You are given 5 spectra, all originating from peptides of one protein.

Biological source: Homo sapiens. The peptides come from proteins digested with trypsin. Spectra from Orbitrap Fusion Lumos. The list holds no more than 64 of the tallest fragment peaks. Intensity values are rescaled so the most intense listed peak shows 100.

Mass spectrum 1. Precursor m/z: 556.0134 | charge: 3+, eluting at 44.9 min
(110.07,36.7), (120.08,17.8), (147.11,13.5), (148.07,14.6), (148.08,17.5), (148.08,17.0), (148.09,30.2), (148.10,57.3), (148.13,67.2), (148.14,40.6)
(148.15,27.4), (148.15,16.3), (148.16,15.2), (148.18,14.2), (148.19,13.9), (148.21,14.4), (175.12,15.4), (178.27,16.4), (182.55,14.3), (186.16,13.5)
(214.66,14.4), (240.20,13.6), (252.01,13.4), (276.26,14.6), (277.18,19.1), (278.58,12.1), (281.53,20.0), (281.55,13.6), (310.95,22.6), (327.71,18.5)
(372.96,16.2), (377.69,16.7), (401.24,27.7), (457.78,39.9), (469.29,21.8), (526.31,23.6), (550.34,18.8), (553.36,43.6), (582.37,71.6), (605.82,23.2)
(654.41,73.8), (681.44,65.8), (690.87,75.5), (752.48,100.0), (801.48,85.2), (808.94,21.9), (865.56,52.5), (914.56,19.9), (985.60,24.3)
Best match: IRQALVAIFTHLRK
Assignment confidence: firm, 99%
Fragment ions:
147.11	y(1)
553.36	y(4)
277.18	y(4)++
654.41	y(5)
327.71	y(5)++
801.48	y(6)
401.24	y(6)++
914.56	y(7)
457.78	y(7)++
985.60	y(8)
469.29	b(4)
582.37	b(5)
681.44	b(6)
752.48	b(7)
865.56	b(8)
550.34	precursor-NH3+++
110.07	Imm-H
120.08	Imm-F

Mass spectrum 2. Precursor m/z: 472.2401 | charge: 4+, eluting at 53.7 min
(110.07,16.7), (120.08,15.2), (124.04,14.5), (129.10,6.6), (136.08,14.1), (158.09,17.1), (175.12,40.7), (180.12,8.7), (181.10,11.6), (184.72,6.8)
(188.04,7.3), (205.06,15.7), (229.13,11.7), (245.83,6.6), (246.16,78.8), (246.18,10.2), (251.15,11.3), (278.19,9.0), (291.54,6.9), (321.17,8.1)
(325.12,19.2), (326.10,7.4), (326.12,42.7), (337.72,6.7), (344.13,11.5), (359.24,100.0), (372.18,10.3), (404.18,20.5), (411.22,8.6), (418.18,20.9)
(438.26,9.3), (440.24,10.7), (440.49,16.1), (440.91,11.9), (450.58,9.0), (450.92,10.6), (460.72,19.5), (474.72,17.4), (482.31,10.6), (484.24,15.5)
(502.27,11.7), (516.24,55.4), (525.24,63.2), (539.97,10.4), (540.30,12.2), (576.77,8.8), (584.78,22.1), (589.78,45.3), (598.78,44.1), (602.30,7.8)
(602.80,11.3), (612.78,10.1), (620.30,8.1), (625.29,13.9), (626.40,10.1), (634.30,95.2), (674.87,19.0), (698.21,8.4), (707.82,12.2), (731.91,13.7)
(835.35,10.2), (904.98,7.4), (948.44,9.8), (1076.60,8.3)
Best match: GM[Oxidation]LHQDHITFAM[Oxidation]LLAR
Assignment confidence: firm, 99%
Fragment ions:
175.12	y(1)
246.16	y(2)
359.24	y(3)
180.12	y(3)++
205.06	b(2)
835.35	b(7)
418.18	b(7)++
948.44	b(8)
474.72	b(8)++
525.24	b(9)++
598.78	b(10)++
634.30	b(11)++
707.82	b(12)++
158.09	y(1)-NH3
229.13	y(2)-NH3
626.40	y(6)-CH4SO
516.24	b(9)-H2O++
589.78	b(10)-H2O++
625.29	b(11)-H2O++
251.15	internal-LH
110.07	Imm-H
120.08	Imm-F

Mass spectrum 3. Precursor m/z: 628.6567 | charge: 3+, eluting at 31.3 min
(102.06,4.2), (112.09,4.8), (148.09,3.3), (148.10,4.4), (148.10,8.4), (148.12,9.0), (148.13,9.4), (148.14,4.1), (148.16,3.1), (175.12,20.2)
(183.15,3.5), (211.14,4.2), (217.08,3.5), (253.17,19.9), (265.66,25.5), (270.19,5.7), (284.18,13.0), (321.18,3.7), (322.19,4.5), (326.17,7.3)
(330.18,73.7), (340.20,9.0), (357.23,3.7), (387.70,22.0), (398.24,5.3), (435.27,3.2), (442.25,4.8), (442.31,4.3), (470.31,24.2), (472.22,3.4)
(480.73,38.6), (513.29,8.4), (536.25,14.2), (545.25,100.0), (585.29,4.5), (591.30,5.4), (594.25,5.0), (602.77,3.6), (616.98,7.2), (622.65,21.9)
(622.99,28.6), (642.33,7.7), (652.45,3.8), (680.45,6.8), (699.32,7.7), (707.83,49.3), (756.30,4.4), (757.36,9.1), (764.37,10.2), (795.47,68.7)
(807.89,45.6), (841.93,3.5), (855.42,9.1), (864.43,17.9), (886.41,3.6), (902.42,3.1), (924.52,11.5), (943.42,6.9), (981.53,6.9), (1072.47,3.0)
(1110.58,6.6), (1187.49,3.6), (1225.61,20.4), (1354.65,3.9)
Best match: LRSIPLDEGEDEAQRR
Assignment confidence: firm, 99%
Fragment ions:
175.12	y(1)
265.66	y(4)++
330.18	y(5)++
387.70	y(6)++
480.73	y(8)++
545.25	y(9)++
602.77	y(10)++
707.83	y(12)++
764.37	y(13)++
807.89	y(14)++
270.19	b(2)
357.23	b(3)
470.31	b(4)
284.18	b(5)++
680.45	b(6)
795.47	b(7)
398.24	b(7)++
924.52	b(8)
981.53	b(9)
1110.58	b(10)
1225.61	b(11)
1354.65	b(12)
855.42	b(15)++
442.25	y(3)-NH3
513.29	y(4)-NH3
642.33	y(5)-NH3
321.18	y(5)-H2O++
757.36	y(6)-NH3
886.41	y(7)-NH3
943.42	y(8)-NH3
1072.47	y(9)-NH3
536.25	y(9)-H2O++
1187.49	y(10)-NH3
594.25	y(10)-NH3++
699.32	y(12)-NH3++
253.17	b(2)-NH3
340.20	b(3)-NH3
442.31	a(4)
652.45	a(6)
622.65	precursor-H2O+++
622.99	precursor-NH3+++
183.15	internal-IP-CO
211.14	internal-IP
326.17	internal-PLD
102.06	Imm-E
112.09	Imm-R-NH3

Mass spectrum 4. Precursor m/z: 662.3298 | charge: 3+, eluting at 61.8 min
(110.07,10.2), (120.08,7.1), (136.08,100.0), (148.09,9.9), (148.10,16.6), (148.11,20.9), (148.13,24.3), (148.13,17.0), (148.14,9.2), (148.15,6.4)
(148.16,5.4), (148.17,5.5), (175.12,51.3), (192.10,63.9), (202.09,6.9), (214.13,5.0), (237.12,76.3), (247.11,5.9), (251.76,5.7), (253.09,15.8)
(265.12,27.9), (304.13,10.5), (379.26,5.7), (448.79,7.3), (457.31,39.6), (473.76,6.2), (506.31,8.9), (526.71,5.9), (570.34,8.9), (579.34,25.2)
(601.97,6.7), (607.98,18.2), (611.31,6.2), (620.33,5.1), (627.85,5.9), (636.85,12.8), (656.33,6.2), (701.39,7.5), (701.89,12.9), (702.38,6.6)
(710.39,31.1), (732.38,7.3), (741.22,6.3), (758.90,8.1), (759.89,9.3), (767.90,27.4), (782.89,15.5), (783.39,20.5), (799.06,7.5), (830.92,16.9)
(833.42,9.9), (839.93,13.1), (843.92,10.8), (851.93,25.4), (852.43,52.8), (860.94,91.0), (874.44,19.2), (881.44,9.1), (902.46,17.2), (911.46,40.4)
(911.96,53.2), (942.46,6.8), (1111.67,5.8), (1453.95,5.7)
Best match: YTGEDFDEDLRTVLRR
Assignment confidence: firm, 99%
Fragment ions:
175.12	y(1)
457.31	y(7)++
579.34	y(9)++
636.85	y(10)++
710.39	y(11)++
767.90	y(12)++
860.94	y(14)++
911.46	y(15)++
607.98	y(15)+++
265.12	b(2)
448.79	y(7)-NH3++
506.31	y(8)-NH3++
570.34	y(9)-H2O++
627.85	y(10)-H2O++
701.39	y(11)-H2O++
758.90	y(12)-H2O++
851.93	y(14)-H2O++
852.43	y(14)-NH3++
902.46	y(15)-H2O++
247.11	b(2)-H2O
304.13	b(3)-H2O
237.12	a(2)
656.33	precursor-H2O+++
120.08	Imm-F
136.08	Imm-Y
911.96	y(15)++ isotope

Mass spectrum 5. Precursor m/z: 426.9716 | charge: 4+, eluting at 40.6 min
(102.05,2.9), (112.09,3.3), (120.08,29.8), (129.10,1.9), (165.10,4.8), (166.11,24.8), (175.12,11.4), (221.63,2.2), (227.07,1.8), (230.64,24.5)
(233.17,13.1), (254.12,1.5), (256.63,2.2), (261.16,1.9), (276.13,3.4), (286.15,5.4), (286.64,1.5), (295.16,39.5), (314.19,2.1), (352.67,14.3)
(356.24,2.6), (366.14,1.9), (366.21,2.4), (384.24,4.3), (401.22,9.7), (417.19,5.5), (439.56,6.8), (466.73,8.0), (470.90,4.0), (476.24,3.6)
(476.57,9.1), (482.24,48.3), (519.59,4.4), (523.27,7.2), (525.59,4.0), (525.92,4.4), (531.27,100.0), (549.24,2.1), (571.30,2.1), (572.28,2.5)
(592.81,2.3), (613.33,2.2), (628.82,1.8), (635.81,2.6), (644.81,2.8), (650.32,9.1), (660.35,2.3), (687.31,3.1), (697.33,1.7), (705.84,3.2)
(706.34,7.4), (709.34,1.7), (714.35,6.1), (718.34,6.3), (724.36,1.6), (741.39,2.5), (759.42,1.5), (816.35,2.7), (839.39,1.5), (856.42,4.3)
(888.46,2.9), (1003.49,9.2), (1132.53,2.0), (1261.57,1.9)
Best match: LFQDRLVEDEERR
Assignment confidence: firm, 99%
Fragment ions:
175.12	y(1)
166.11	y(2)++
230.64	y(3)++
295.16	y(4)++
352.67	y(5)++
417.19	y(6)++
466.73	y(7)++
523.27	y(8)++
401.22	y(9)+++
439.56	y(10)+++
482.24	y(11)+++
531.27	y(12)+++
261.16	b(2)
660.35	b(5)
314.19	y(2)-NH3
221.63	y(3)-H2O++
572.28	y(4)-NH3
286.15	y(4)-H2O++
286.64	y(4)-NH3++
687.31	y(5)-NH3
816.35	y(6)-NH3
592.81	y(9)-NH3++
650.32	y(10)-NH3++
714.35	y(11)-NH3++
233.17	a(2)
276.13	internal-FQ
102.05	Imm-E
112.09	Imm-R-NH3
120.08	Imm-F

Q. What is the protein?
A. Cytoplasmic dynein 1 heavy chain 1 (DYNC1H1, Q14204).